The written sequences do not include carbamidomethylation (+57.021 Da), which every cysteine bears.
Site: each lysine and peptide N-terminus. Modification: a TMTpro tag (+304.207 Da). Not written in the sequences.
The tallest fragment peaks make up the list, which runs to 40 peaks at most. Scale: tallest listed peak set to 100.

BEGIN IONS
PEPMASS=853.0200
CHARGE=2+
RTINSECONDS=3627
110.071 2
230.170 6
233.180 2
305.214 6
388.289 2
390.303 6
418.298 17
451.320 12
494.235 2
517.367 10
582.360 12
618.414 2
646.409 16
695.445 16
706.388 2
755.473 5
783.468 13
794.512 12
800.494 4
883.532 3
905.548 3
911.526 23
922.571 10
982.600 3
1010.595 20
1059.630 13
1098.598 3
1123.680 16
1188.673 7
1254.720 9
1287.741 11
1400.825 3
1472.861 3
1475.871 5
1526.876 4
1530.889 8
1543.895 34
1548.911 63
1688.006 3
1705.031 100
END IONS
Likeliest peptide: IVEHQVLMK
Conf.: 99%
Other candidates: none
Modifications: only the fixed ones | Theoretical neutral mass: 1704.0253 Da | Mass error: +0.1 ppm | Share of listed intensity explained: 71% | Organism: Rattus norvegicus | Observed mass: 1704.025 Da
Identified fragments: 110.07: immonium H | 305.21: tag ion | 390.30: a1 | 418.30: b1 | 451.32: y1 | 494.24: internal-VEHQ | 517.37: b2 | 582.36: y2 | 618.41: a3 | 646.41: b3 | 695.45: y3 | 755.47: a4 | 783.47: b4 | 794.51: y4 | 883.53: a5 | 905.55: y5-17 | 911.53: b5 | 922.57: y5 | 982.60: a6 | 1010.60: b6 | 1059.63: y6 | 1123.68: b7 | 1188.67: y7 | 1254.72: b8 | 1287.74: y8 | 1705.03: precursor

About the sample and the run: The sample is from Rattus norvegicus. Recorded for this sample: material: hippocampus; time: young adult (8 weeks old at start); tmt mix: ethanol gavage and water gavage rats; fraction: 9. Enzyme: trypsin. Acquisition was done on Q Exactive HF.